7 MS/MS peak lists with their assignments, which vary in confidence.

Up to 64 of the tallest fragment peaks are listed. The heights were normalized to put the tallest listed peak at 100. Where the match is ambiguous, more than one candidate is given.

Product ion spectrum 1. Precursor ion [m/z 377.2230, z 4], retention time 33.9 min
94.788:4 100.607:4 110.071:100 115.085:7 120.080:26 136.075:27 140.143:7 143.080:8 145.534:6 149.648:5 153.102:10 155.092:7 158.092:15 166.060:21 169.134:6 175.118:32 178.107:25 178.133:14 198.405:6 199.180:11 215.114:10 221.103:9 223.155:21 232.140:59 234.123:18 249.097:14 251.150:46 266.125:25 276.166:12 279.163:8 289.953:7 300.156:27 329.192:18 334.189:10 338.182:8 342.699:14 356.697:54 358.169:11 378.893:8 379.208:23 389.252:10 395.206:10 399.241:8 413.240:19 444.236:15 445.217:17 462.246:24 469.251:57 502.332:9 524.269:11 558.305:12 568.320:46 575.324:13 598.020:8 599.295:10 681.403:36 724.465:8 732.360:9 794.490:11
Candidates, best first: {"LHQPVHLLVGT(-h2o)PGR": "90%"}
Mass error: +0.2 ppm
Intensity explained: 60%
Cleavages seen: 10 of 13
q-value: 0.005
Identified fragments:
- 110.071: imm. H
- 158.092: y1-NH3
- 175.118: y1
- 215.114: y2-NH3
- 223.155: a2
- 232.140: y2
- 251.150: b2
- 266.125: internal HQ
- 279.163: b5-H2O^2
- 329.192: y3
- 334.189: internal PVH
- 356.697: b6^2
- 379.208: b3
- 395.206: y4-NH3
- 413.240: b7^2
- 462.246: internal HQPV
- 469.251: y5
- 558.305: b5-NH3
- 568.320: y6
- 575.324: b5
- 681.403: y7
- 794.490: y8

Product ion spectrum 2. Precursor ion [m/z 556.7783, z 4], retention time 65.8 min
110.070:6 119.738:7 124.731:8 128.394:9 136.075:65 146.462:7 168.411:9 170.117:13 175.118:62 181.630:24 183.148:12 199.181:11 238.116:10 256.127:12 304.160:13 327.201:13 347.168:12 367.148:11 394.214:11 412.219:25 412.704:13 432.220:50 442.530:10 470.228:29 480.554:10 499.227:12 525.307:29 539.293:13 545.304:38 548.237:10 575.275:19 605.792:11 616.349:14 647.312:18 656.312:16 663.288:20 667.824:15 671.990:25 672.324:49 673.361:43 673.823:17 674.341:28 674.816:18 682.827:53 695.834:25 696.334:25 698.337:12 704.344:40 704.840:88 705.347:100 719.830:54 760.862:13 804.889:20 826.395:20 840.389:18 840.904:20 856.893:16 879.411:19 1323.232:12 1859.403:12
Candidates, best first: {"IPSAVGYQPTLASDLGALQER with a calcium ion in place of two protons (+37.947 Da); the site is not settled": "90%"}
Identified fragments:
- 136.075: imm. Y
- 175.118: y1
- 183.148: a2
- 256.127: internal PSA
- 304.160: y2
- 412.219: internal PSAVG
- 432.220: y3
- 525.307: b6
- 545.304: y4
- 605.792: y11^2
- 616.349: y5
- 647.312: y12-H2O^2
- 656.312: y12^2
- 673.361: y6
- 695.834: y13-H2O^2
- 696.334: y13-NH3^2
- 704.840: y13^2
- 705.347: y13^2+i

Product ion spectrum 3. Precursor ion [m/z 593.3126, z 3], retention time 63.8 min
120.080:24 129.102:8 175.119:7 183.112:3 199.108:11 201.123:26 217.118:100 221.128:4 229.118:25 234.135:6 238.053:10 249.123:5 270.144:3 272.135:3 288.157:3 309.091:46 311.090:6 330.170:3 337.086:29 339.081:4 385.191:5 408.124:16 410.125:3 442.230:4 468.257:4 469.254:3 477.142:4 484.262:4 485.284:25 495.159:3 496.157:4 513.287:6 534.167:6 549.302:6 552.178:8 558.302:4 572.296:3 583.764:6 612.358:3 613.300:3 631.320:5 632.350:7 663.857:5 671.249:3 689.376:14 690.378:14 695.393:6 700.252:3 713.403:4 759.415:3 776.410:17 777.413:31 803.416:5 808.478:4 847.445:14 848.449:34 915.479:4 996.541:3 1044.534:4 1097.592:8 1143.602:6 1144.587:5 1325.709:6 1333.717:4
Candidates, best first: {"VETGMIKPGMVVTFAPT": "99%"}
Mass error: +0.3 ppm
Intensity explained: 39%
Cleavages seen: 8 of 16
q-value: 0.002
Peptide ends: one end was not made by the enzyme
Identified fragments:
- 120.080: imm. F
- 199.108: y2-H2O
- 201.123: a2
- 217.118: y2
- 229.118: b2
- 270.144: y3-H2O
- 288.157: y3
- 330.170: b3
- 385.191: internal PGMV
- 484.262: internal PGMVV
- 572.296: b11^2
- 613.300: b6-H2O
- 631.320: b6
- 663.857: b13-NH3^2
- 759.415: b7
- 847.445: y8-H2O
- 1044.534: b10
- 1143.602: b11
- 1325.709: b13-H2O

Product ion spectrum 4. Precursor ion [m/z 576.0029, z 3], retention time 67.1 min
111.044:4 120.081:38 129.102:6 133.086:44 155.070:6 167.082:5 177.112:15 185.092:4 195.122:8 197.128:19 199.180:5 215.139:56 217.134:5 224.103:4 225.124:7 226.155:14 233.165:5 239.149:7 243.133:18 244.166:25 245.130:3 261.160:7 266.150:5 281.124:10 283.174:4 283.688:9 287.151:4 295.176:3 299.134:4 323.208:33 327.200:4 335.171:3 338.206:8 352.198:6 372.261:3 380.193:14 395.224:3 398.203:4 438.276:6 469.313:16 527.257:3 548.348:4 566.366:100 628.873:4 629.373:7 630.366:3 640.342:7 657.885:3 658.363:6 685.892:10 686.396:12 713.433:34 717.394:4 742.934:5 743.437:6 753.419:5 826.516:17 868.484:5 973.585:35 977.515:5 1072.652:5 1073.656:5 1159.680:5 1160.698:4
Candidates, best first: {"ELLGGPSVFIFPPKPK": "99%"}
Mass error: +0.2 ppm
Intensity explained: 68%
Cleavages seen: 12 of 15
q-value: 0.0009
Peptide ends: one end was not made by the enzyme
Identified fragments:
- 120.081: imm. F
- 129.102: y1-H2O
- 167.082: internal PS-H2O
- 185.092: internal PS
- 215.139: a2
- 217.134: internal FP-CO
- 225.124: b2-H2O
- 226.155: y2-H2O
- 233.165: internal FI-CO
- 243.133: b2
- 244.166: y2
- 245.130: internal FP
- 261.160: internal FI
- 283.688: y5^2
- 299.134: internal GGPS
- 323.208: internal PPK
- 338.206: b3-H2O
- 372.261: y3
- 395.224: b4-H2O
- 469.313: y4
- 566.366: y5
- 628.873: y11^2
- 685.892: y13^2
- 686.396: y13^2+i
- 713.433: y6
- 753.419: b8
- 826.516: y7
- 973.585: y8
- 1072.652: y9
- 1073.656: y9+i
- 1159.680: y10

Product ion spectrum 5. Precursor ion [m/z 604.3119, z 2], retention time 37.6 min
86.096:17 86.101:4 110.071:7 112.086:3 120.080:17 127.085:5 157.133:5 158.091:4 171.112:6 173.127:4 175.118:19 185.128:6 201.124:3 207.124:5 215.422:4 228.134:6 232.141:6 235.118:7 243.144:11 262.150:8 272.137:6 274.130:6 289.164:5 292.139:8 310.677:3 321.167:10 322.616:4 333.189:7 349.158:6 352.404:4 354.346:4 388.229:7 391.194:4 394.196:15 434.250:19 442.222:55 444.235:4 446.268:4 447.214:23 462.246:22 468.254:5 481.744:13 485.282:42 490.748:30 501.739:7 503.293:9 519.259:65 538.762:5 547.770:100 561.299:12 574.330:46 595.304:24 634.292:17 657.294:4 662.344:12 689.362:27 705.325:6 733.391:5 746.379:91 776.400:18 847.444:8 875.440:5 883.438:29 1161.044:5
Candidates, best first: {"IGGPHGDAGLTGR": "99%"}
Mass error: -1.1 ppm
Intensity explained: 76%
Cleavages seen: 12 of 12
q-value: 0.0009
Peptide ends: one end was not made by the enzyme
Identified fragments:
- 86.096: imm. L/I
- 110.071: imm. H
- 112.086: imm. R-NH3
- 158.091: y1-NH3
- 171.112: b2
- 175.118: y1
- 207.124: internal PH-CO
- 228.134: b3
- 232.141: y2
- 235.118: internal PH
- 292.139: internal GPH
- 333.189: y3
- 434.250: a5
- 442.222: y9^2
- 444.235: b5-H2O
- 446.268: y4
- 462.246: b5
- 481.744: y10-H2O^2
- 485.282: y5-H2O
- 490.748: y10^2
- 503.293: y5
- 519.259: b6
- 538.762: y12-H2O^2
- 547.770: y12^2
- 574.330: y6
- 595.304: parent-H2O^2
- 634.292: b7
- 689.362: y7
- 705.325: b8
- 746.379: y8
- 847.444: a10
- 875.440: b10
- 883.438: y9

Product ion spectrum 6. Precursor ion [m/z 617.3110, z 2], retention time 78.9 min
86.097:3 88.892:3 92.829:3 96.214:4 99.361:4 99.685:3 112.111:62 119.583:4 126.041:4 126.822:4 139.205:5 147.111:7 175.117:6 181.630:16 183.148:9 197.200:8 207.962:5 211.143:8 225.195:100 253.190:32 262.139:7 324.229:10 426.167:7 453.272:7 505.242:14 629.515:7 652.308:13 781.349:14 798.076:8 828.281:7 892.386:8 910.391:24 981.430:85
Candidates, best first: {"(+26)-ILAEEFGWDK": "85%"}
Mass error: -0.2 ppm
Intensity explained: 77%
Cleavages seen: 7 of 9
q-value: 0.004
Identified fragments:
- 86.097: imm. L/I
- 112.111: a1
- 147.111: y1
- 225.195: a2
- 253.190: b2
- 262.139: y2
- 324.229: b3
- 453.272: b4
- 505.242: y4
- 652.308: y5
- 781.349: y6
- 892.386: y7-H2O
- 910.391: y7
- 981.430: y8

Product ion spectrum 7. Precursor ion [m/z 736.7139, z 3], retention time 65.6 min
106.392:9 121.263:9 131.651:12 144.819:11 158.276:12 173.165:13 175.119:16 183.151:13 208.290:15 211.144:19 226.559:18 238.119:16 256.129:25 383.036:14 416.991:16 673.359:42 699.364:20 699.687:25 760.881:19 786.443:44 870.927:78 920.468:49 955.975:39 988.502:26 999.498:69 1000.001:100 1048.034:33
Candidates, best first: {"IPSAVGYQPTLASDLGALQER plus a sodium ion in place of a proton (+21.982 Da), site not determined": "40%"}
Identified fragments:
- 175.119: y1
- 183.151: a2
- 211.144: b2
- 238.119: internal PSA-H2O
- 256.129: internal PSA
- 673.359: y6
- 760.881: y14^2
- 786.443: y7
- 870.927: y16^2
- 920.468: y17^2
- 955.975: y18^2
- 999.498: y19^2
- 1000.001: y19^2+i
- 1048.034: y20^2

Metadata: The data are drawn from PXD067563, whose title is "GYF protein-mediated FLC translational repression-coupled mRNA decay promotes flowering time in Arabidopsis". organism=Arabidopsis thaliana. Digestion protease: trypsin. The peptide ions were fragmented by HCD; the mass spectrometer was Orbitrap Eclipse.